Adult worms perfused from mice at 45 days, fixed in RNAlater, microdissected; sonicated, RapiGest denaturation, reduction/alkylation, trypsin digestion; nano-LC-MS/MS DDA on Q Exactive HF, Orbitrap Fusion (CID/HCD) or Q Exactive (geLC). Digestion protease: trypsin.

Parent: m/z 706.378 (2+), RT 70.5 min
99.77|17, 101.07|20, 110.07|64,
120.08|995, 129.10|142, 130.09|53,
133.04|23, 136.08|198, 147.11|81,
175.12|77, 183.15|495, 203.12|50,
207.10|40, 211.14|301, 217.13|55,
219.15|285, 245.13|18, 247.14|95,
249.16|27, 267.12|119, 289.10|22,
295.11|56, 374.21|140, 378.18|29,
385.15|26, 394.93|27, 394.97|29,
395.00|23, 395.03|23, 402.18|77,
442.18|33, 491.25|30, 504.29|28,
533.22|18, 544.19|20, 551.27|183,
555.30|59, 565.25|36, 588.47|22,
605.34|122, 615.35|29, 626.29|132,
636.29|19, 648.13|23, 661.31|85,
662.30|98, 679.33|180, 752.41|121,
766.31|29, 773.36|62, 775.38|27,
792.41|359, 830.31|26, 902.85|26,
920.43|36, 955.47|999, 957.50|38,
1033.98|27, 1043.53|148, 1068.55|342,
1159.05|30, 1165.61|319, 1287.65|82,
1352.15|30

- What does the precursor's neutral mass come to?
  The expression (m/z − 1.00728) × 2 evaluates to 1410.741 Da.

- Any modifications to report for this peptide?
  Yes, this peptide has carbamidomethylation on C8.

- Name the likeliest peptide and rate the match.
  VFPLYIQC(+57.02)LMK (high)

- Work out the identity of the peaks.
  * 101.07 = imm(Q)
* 120.08 = imm(F)
* 129.10 = y1-H2O
* 130.09 = y1-NH3
* 133.04 = imm(C(cam))
* 136.08 = imm(Y)
* 147.11 = y1
* 183.15 = internal PL-CO
* 211.14 = internal PL
* 217.13 = internal FP-CO
* 219.15 = a2
* 245.13 = internal FP
* 247.14 = b2
* 289.10 = internal QC(+57.02)
* 374.21 = y3-NH3
* 402.18 = internal IQC(+57.02)
* 533.22 = internal QC(+57.02)LM
* 551.27 = y4
* 565.25 = internal YIQC(+57.02)
* 615.35 = internal PLYIQ
* 662.30 = y5-NH3
* 679.33 = y5
* 775.38 = y6-NH3
* 792.41 = y6
* 955.47 = y7
* 1068.55 = y8
* 1165.61 = y9
Probably mixed in: M(+15.99)FFGTDDPFSGFFTSGGKR (3+, m/z 706.32): y1 175.12, b2 295.11, b3 442.18, y5 504.29, y6 605.34, y7 752.41, b7 830.31, y12 1287.65